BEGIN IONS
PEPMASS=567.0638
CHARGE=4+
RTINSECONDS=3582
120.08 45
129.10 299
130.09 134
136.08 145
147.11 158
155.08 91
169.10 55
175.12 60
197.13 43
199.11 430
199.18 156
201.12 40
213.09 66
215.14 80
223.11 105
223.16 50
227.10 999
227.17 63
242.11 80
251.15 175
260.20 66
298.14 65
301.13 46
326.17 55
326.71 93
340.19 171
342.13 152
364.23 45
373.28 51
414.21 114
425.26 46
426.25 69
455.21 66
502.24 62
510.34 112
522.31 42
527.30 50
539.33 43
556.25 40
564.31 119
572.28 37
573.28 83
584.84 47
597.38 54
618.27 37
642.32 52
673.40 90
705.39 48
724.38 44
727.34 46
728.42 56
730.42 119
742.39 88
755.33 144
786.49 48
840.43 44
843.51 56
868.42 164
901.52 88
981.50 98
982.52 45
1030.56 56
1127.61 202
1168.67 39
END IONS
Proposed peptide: ILKANGMAPEIPEDLYHLIK, 99%
Molecular formula: C104H169N25O29S
Calculated monoisotopic mass: 2264.2239 Da
Precursor mass error: +1.0 ppm
Share of listed intensity explained: 40%
Bonds covered: 12 of 19
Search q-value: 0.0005
Measured neutral mass: 2264.226 Da
Residues the ladder does not order: K3-G6, A8-I11
Annotated peaks: [(147.11, "y1"), (260.20, "y2"), (373.28, "y3"), (510.34, "y4"), (673.40, "y5"), (786.49, "y6"), (901.52, "y7"), (1030.56, "y8"), (1127.61, "y9"), (564.31, "y9(2+)"), (227.17, "b2"), (597.38, "b6"), (728.42, "b7"), (129.10, "y1-H2O"), (130.09, "y1-NH3"), (199.18, "a2"), (298.14, "internal APE"), (340.19, "internal PEI"), (342.13, "internal PED"), (364.23, "internal HLI"), (414.21, "internal LYH"), (455.21, "internal IPED"), (527.30, "internal LYHL"), (618.27, "internal PEDLY"), (136.08, "Imm-Y")]
Apparently also in the isolation window: LHSFSIGLPGSPDLIAARDVAK/4 at m/z 566.81, with b2 251.15, b5 572.28, y7 730.42, b7 742.39, y8 843.51, y11 1168.67

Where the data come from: Protease: trypsin. Instrument and fragmentation method: Q Exactive, HCD.